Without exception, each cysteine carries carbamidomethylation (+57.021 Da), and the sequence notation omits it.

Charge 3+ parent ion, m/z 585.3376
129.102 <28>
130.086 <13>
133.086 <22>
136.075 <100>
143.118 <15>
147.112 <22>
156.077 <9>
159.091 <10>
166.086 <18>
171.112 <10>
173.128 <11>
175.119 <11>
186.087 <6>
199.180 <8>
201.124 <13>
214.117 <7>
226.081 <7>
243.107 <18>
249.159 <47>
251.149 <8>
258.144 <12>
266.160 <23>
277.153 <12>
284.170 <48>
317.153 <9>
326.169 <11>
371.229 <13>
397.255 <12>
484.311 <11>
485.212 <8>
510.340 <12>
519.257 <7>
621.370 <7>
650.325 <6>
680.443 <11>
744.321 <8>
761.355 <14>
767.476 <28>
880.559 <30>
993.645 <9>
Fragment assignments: {"imm(Y)": 136.075, "y2": 284.170, "a2": 249.159, "y8": 880.559, "y7": 767.476, "y1-H2O": 129.102, "y2-H2O": 266.160, "y1": 147.112, "QN internal": 243.107, "GI-CO internal": 143.118, "b7": 761.355, "y1-NH3": 130.086, "IS internal": 201.124, "IISG internal": 371.229, "ISG internal": 258.144, "y3": 397.255, "b2": 277.153, "y4": 510.340, "IS-CO internal": 173.128, "y6": 680.443, "GI internal": 171.112, "y9": 993.645, "IH internal": 251.149, "b5": 519.257, "GQ internal": 186.087}
Rank 1: LYGGQNQIISGILIHK
How sure: 99%
Also possible: n/a
Modifications: none; Error: +1.3 ppm; Explained intensity: 77%

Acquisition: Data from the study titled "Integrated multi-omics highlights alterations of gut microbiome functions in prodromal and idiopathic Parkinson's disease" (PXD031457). Conditions of this sample: organism: human gut metagenome; material: feces. For digestion, trypsin was used. Which instrument? Q Exactive HF.